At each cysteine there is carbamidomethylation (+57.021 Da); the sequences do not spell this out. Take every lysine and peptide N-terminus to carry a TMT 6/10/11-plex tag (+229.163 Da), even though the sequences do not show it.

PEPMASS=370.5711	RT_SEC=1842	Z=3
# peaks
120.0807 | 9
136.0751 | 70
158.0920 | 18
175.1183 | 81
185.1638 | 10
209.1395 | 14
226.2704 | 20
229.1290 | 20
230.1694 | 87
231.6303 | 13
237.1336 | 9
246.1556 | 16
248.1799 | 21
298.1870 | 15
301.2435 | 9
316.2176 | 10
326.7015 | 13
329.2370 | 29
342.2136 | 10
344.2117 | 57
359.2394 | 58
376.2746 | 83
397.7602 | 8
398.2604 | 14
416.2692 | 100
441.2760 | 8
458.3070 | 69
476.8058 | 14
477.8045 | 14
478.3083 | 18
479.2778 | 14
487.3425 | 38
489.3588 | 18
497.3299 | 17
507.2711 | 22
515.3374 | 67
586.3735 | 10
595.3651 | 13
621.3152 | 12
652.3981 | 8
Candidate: VSVHVLAR
Certainty: secure, 99%
Elemental formula: C47[13C]4H89N14[15N]O12
Monoisotopic mass: 1108.6920 Da
Bond coverage: 7 of 7
Source protein: Insulin-degrading enzyme (IDE, P14735)
Position in protein: 954-961
Measured neutral mass: 1108.691 Da
Residues whose order the peaks leave open: none
Assigned peaks:
b2	416.27
intact tag	230.17
y1	175.12
y4	458.31
b3	515.34
y3	359.24
a3	487.34
b1	329.24
y2-NH3	229.13
y1-NH3	158.09
b3-H2O	497.33
y2	246.16
y5++	298.19
b2-H2O	398.26
internal VH-CO	209.14
b4++	326.70
y5	595.37
y3-NH3	342.21
a1	301.24
internal VH	237.13
y4-NH3	441.28
b4	652.40

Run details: Sample from Homo sapiens. Recorded for this sample: strain: SaOS-2; material: osteosarcoma cells; tmt mix: MST4 overexpression and empty vector control, three replicates each. Proteolysis was carried out with trypsin. MS/MS on Orbitrap Fusion, fragmentation by HCD.